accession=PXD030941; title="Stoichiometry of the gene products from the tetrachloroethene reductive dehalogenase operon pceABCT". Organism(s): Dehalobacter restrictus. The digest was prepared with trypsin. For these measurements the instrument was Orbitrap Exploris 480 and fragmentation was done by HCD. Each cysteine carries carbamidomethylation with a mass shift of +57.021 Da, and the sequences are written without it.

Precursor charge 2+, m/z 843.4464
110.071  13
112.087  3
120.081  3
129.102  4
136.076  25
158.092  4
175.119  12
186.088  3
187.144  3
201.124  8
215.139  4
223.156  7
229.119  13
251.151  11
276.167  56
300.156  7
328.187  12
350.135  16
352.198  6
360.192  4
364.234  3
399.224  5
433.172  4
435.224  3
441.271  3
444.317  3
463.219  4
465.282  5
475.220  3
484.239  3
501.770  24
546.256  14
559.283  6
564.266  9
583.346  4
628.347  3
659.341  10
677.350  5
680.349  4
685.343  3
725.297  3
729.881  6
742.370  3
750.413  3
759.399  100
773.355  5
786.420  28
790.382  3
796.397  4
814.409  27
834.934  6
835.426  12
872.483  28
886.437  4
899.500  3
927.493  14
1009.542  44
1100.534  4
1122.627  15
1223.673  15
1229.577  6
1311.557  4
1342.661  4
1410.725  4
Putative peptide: ADYLTLHIPATVDTR
Reliability: 99%
Modified residues: none | Formula: C75H120N20O24 | Theoretical neutral mass: 1684.8784 Da | Intensity explained: 77% | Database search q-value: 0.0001 | Observed mass: 1684.878 Da | Residues the ladder does not order: A1-D2, P9-D13
Matched peaks: 110.071: Imm-H | 112.087: Imm-R-NH3 | 136.076: Imm-Y | 158.092: y1-NH3 | 175.119: y1 | 187.144: int(LT-CO) | 201.124: int(TV) | 215.139: int(LT) | 223.156: int(LH-CO) | 251.151: int(LH) | 276.167: y2 | 350.135: b3 | 352.198: int(TLH) | 364.234: int(LHI) | 435.224: a4 | 463.219: b4 | 465.282: int(LTLH) | 484.239: int(PATVD) | 546.256: b5-H2O | 564.266: b5 | 659.341: b6-H2O | 677.350: b6 | 742.370: y7-NH3 | 750.413: y13++ | 759.399: y7 | 786.420: a7 | 796.397: b7-H2O | 814.409: b7 | 834.934: precursor-NH3++ | 872.483: y8 | 899.500: a8 | 927.493: b8 | 1009.542: y9 | 1122.627: y10 | 1223.673: y11 | 1410.725: b13